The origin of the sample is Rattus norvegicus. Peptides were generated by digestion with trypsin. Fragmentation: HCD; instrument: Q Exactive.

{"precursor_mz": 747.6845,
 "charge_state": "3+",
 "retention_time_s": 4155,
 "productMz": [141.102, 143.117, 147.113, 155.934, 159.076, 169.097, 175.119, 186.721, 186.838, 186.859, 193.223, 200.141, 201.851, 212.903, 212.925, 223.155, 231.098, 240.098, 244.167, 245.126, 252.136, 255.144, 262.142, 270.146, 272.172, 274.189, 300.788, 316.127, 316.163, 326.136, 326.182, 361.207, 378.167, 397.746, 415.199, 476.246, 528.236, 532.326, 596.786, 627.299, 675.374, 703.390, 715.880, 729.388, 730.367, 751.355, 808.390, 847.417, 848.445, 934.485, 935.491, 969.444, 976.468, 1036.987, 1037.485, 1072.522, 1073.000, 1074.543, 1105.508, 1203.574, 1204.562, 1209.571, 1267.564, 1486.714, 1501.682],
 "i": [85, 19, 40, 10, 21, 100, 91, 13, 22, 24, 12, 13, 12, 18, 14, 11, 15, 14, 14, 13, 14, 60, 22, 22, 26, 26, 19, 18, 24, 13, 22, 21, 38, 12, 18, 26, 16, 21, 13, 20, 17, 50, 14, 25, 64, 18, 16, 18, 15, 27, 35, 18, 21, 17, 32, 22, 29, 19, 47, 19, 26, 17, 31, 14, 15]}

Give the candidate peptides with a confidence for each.
1) PATEEVIC[Carbamidomethyl]HVEEGDKADVDK - confident

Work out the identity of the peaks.
a(2)+	141.102
y(1)+	147.113
b(2)+	169.097
b(3)-H2O+	252.136
y(2)+	262.142
b(3)+	270.146
y(3)+	361.207
y(8)-H2O++	415.199
y(4)+	476.246
b(5)+	528.236
b(6)+	627.299
y(6)+	675.374
y(8)+	847.417
y(9)+	976.468
y(18)++	1036.987
b(9)+	1037.485
y(19)++	1072.522
y(10)+	1105.508
y(11)+	1204.562
y(13)+	1501.682

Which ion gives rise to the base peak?
The m/z 169.097 peak is b(2)+, meaning the first 2 residues (PA), charge 1+.

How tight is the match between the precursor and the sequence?
By calculation the m/z is 747.6828, which means an error of +2.2 ppm.

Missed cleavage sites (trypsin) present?
1 missed: after K15.